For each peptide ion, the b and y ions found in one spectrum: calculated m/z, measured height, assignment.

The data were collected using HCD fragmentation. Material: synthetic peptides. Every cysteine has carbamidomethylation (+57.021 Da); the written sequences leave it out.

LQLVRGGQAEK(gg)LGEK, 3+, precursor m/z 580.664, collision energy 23
242.150 22 b2
333.177 1 y3
355.234 3 b3
426.756 2 b8(2+)
444.743 1 y7(2+)
446.261 2 y4
462.275 1 b9(2+)
643.844 3 y11(2+)
647.865 1 b11(2+)
688.399 2 y5
693.378 16 y12(2+)
704.407 1 b12(2+)
749.920 100 y13(2+)
797.439 1 b14(2+)
813.950 13 y14(2+)
817.441 2 y6
852.505 1 b8
888.479 2 y7

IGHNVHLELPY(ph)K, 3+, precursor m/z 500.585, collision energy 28
147.113 17 y1
171.113 5 b2
244.101 4 y3(2+)
308.172 7 b3
329.675 37 b6(2+)
386.217 17 b7(2+)
390.142 9 y2
421.707 4 y6(2+)
422.215 10 b4
450.738 29 b8(2+)
487.195 100 y3
490.236 15 y7(2+)
507.280 11 b9(2+)
521.283 3 b5
539.770 4 y8(2+)
596.792 36 y9(2+)
600.279 35 y4
658.342 25 b6
665.321 37 y10(2+)
693.832 92 y11(2+)
729.322 29 y5
842.406 24 y6
900.469 17 b8
979.465 11 y7

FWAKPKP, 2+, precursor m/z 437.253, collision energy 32
116.071 100 y1
244.166 8 y2
334.155 49 b2
341.218 68 y3
363.719 17 y6(2+)
405.192 20 b3
469.313 14 y4
533.287 3 b4
540.350 97 y5
630.340 3 b5
726.430 35 y6
758.435 4 b6

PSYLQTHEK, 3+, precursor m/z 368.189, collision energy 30
147.113 67 y1
185.092 48 b2
207.111 14 y3(2+)
276.155 30 y2
348.155 50 b3
413.214 67 y3
461.239 11 b4
503.254 13 y8(2+)
514.262 78 y4
642.321 42 y5
755.405 100 y6

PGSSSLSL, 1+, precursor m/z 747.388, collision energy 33
155.081 48 b2
219.134 34 y2
242.114 100 b3
329.146 88 b4
332.218 8 y3
416.178 79 b5
419.250 6 y4
529.262 58 b6
616.294 54 b7
650.336 10 y7

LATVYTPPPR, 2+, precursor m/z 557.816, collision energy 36
175.119 5 y1
185.128 26 b2
272.172 5 y2
286.176 23 b3
369.224 14 y3
466.277 96 y4
567.325 51 y5
730.388 100 y6
829.457 22 y7
930.504 23 y8
1001.541 7 y9

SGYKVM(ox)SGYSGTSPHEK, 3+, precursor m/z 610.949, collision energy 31
145.061 12 b2
147.113 9 y1
255.637 2 y4(2+)
276.155 7 y2
299.153 2 y5(2+)
308.124 6 b3
341.665 6 b6(2+)
349.677 2 y6(2+)
378.188 8 y7(2+)
385.181 8 b7(2+)
413.214 14 y3
413.692 12 b8(2+)
421.704 16 y8(2+)
436.219 3 b4
495.223 4 b9(2+)
503.235 4 y9(2+)
510.267 44 y4
535.287 8 b5
538.740 9 b10(2+)
567.250 6 b11(2+)
597.299 22 y5
682.323 20 b6
698.347 24 y6
755.368 63 y7
762.362 18 y14(2+)
769.355 9 b7
778.346 2 b15(2+)
826.376 49 b8
842.400 100 y8
843.893 8 y15(2+)
872.404 7 y16(2+)
989.440 17 b9
1005.464 14 y9
1062.485 4 y10
1149.517 4 y11

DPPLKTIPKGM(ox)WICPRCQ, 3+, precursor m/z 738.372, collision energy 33
147.076 33 y1
213.087 31 b2
307.107 8 y2
310.140 27 b3
360.649 6 y5(2+)
423.224 8 b4
463.208 4 y3
510.231 2 y7(2+)
560.261 65 y4
652.366 4 b6
676.307 6 y10(2+)
720.292 100 y5
724.833 63 y11(2+)
765.451 4 b7
781.375 12 y12(2+)
831.899 16 y13(2+)
833.376 51 y6
895.947 27 y14(2+)
952.489 14 y15(2+)
1001.015 22 y16(2+)
1019.455 31 y7
1166.490 4 y8
1223.512 8 y9
1448.660 6 y11

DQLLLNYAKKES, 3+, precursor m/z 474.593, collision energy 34
106.050 9 y1
244.093 100 b2
281.663 2 y5(2+)
357.177 12 b3
363.187 27 y3
420.217 37 y7(2+)
470.261 2 b4
476.759 67 y8(2+)
491.282 16 y4
533.301 44 y9(2+)
562.320 17 y5
589.843 21 y10(2+)
725.383 13 y6
839.426 18 y7
952.510 11 y8

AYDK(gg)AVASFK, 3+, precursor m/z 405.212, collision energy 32
147.113 41 y1
226.629 1 y4(2+)
235.108 21 b2
294.181 44 y2
296.640 1 b4(2+)
350.135 8 b3
381.213 47 y3
432.751 2 y7(2+)
452.250 100 y4
490.264 2 y8(2+)
551.319 40 y5
592.273 9 b4
622.356 53 y6
663.310 14 b5
762.378 1 b6
864.494 2 y7
979.521 2 y8